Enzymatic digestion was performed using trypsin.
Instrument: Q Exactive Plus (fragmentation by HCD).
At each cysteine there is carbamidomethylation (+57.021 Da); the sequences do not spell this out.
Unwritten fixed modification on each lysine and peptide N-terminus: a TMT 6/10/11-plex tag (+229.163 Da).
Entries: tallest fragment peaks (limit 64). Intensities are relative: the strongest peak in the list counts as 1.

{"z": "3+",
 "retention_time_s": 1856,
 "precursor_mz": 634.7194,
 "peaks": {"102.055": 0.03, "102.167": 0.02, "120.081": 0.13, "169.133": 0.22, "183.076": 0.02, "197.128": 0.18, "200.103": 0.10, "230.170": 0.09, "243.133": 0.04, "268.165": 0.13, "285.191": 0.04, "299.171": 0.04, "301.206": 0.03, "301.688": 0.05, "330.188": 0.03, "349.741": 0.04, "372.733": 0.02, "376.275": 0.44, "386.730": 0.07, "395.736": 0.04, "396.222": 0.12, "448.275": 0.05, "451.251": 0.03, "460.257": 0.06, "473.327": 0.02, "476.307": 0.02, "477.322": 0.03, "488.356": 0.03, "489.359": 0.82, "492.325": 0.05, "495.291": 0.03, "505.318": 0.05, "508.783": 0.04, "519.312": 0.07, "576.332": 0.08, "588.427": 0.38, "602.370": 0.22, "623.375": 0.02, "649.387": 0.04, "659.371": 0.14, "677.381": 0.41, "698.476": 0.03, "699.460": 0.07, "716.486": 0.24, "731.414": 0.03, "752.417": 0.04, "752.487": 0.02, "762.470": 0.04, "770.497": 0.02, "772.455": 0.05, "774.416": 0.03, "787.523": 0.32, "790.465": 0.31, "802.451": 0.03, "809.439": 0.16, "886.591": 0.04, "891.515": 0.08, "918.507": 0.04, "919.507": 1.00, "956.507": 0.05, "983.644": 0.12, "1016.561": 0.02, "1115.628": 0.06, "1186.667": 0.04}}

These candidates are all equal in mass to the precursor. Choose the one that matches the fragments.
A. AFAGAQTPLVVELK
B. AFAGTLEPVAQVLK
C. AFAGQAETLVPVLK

B
In terms of matched b and y ions, the counts are 6 for A, 18 for B and 7 for C.

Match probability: 0.99
Labelled peaks: 376.275 (y1), 489.359 (y2), 588.427 (y3), 716.486 (y4), 787.523 (y5), 886.591 (y6), 983.644 (y7), 492.325 (y7^2+), 301.206 (b1), 448.275 (b2), 519.312 (b3), 576.332 (b4), 677.381 (b5), 790.465 (b6), 919.507 (b7), 1016.561 (b8), 1115.628 (b9), 1186.667 (b10), 698.476 (y4-18), 699.460 (y4-17), 770.497 (y5-17), 659.371 (b5-18), 772.455 (b6-18), 649.387 (a5), 762.470 (a6), 891.515 (a7), 169.133 (internal PV-28), 197.128 (internal PV), 200.103 (internal AQ), 243.133 (internal LE), 268.165 (internal PVA), 299.171 (internal VAQ), 396.222 (internal PVAQ), 495.291 (internal PVAQV), 102.055 (imm(E)), 120.081 (imm(F)), 230.170 (tag ion)